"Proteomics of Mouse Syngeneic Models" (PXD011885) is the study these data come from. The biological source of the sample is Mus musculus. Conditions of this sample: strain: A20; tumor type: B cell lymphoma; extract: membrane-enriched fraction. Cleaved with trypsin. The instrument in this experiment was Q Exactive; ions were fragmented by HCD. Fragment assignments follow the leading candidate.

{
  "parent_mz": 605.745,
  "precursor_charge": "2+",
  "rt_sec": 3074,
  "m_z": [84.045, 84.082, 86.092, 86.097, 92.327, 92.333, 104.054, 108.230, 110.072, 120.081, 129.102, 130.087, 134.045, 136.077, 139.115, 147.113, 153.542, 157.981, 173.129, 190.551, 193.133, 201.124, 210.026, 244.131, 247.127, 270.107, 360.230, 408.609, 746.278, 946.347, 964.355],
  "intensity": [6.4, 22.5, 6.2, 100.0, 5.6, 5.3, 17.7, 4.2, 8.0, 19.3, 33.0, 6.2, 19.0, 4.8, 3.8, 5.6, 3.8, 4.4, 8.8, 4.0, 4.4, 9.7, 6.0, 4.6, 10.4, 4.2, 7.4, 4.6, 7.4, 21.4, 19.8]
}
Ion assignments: E-H2O immonium = 84.045, K-NH3 immonium = 84.082, L/I immonium = 86.097, M immonium = 104.054, y1+ = 134.045, int(SL-CO) = 173.129, int(SL) = 201.124, b2+ = 244.131, y2+ = 247.127, b6+ = 746.278, b8-H2O+ = 946.347, b8+ = 964.355
Possible identities:
1. KDEEEDMSLD (highly likely, 90%)
Molecular formula: C47H75N11O24S
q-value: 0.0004
Measured neutral mass: 1209.475 Da
Order taken from the database: K1-D2, E3-D6, M7-S8